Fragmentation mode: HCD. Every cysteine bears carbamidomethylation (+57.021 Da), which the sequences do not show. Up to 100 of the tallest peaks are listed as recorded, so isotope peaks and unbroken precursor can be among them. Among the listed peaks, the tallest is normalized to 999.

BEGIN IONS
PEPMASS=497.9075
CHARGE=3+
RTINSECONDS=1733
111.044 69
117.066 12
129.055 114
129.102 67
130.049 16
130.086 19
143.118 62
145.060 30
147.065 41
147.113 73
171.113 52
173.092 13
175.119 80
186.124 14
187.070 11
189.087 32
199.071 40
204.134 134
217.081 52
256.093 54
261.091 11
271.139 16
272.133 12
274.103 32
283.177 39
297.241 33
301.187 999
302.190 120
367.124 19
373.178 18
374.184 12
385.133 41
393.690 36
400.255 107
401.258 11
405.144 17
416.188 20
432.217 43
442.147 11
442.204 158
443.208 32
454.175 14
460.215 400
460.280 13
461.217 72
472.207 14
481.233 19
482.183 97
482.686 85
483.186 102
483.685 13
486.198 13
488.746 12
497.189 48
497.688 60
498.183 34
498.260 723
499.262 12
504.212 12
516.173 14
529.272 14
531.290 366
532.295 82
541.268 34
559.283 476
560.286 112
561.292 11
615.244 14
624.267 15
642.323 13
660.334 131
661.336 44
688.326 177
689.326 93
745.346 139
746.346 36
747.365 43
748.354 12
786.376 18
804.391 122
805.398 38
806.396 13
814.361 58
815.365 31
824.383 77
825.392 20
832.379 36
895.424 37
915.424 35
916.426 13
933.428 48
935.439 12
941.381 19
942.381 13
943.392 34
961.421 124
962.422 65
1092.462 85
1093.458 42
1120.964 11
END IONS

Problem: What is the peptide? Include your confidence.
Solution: RDTSVEGSEMVPGK
Estimated confidence: confident

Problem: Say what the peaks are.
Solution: internal GS-CO (117.066) | y1-H2O (129.102) | y1-NH3 (130.086) | internal GS (145.060) | y1 (147.113) | y2-H2O (186.124) | internal EG (187.070) | internal TS (189.087) | internal DT-H2O (199.071) | y2 (204.134) | internal DT (217.081) | internal EGS-H2O (256.093) | internal EM (261.091) | b5-H2O 2+ (271.139) | b2 (272.133) | internal EGS (274.103) | y3-H2O (283.177) | y3 (301.187) | y3 isotope (302.190) | b3 (373.178) | y8-H2O 2+ (393.690) | y4 (400.255) | y4 isotope (401.258) | internal GSEM (405.144) | a4 (432.217) | b4-H2O (442.204) | b4-H2O isotope (443.208) | b4 (460.215) | b4 isotope (461.217) | b9-H2O 2+ (472.207) | y5 (531.290) | y5 isotope (532.295) | b5-H2O (541.268) | b5 (559.283) | b5 isotope (560.286) | b5 2nd isotope (561.292) | y6-H2O (642.323) | y6 (660.334) | y6 isotope (661.336) | b6 (688.326) | b6 isotope (689.326) | b7 (745.346) | b7 isotope (746.346) | y7 (747.365) | y8-H2O (786.376) | y8 (804.391) | y8 isotope (805.398) | y8 2nd isotope (806.396) | b8-H2O (814.361) | b8-H2O isotope (815.365) | b8 (832.379) | y9-H2O (915.424) | y9-H2O isotope (916.426) | y9 (933.428) | b9 (961.421) | b9 isotope (962.422) | b10 (1092.462) | b10 isotope (1093.458)

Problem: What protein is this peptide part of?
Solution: Regulator of chromosome condensation (RCC1, P18754), residues 101 to 114.

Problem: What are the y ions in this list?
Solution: y1, y2, y3, y4, y5, y6, y7, y8 and y9.

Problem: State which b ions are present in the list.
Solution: b2, b3, b4, b5, b6, b7, b8, b9 and b10.

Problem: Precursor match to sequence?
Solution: m/z (calc) = 497.9084; error = -1.9 ppm.